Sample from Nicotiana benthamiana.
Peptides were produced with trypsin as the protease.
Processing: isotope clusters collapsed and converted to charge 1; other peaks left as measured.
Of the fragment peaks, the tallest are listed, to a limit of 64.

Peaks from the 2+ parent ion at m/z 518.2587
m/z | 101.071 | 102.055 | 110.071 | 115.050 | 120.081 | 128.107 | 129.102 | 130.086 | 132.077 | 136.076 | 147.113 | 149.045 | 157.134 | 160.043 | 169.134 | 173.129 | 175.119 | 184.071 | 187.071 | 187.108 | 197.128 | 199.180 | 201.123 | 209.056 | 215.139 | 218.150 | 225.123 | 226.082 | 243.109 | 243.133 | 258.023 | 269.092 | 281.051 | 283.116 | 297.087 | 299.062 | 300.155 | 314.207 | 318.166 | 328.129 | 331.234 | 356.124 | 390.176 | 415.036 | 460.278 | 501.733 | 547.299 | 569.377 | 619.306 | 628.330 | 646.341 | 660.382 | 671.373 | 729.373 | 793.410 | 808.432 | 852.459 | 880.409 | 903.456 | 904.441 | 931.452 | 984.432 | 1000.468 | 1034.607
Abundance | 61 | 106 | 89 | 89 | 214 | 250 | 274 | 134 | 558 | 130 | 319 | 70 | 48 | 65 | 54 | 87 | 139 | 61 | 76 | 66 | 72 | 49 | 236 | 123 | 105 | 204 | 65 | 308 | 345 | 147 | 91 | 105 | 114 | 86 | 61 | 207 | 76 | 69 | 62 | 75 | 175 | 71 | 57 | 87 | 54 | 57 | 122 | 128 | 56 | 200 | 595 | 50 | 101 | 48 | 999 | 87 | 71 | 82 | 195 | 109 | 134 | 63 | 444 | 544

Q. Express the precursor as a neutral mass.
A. The expression (m/z − 1.00728) × 2 evaluates to 1034.503 Da.

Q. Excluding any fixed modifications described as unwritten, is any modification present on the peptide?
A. None.

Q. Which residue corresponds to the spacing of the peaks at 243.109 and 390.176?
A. The interval measures 147.067 and matches phenylalanine (F), residue mass 147.068.

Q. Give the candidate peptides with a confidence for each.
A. NQFEGELAK - 99%

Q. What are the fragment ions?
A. y1 147.113, y2 218.150, y3 331.234, y4 460.278, y6 646.341, y7 793.410, b2 243.109, b3 390.176, y1-18 129.102, y1-17 130.086, y2-17 201.123, y3-17 314.207, y6-18 628.330, y8-18 903.456, y8-17 904.441, b2-17 226.082, int(EG) 187.071, int(EL-28) 215.139, int(EL-18) 225.123, int(EL) 243.133, int(GEL) 300.155, imm Q 101.071, imm E 102.055, imm F 120.081

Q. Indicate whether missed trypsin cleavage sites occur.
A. Zero missed sites.

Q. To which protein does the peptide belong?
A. DNA-directed RNA polymerases II, IV and V subunit 11-like (LOC104213168, A0A1U7VGD6, Nicotiana sylvestris), residues 103 to 111; it is shared, with other genes numbering 3.

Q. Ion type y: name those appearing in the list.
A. y1, y2, y3, y4, y6 and y7.

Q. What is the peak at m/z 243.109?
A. m/z 243.109, ion b2, the first 2 residues (NQ), charge 1+.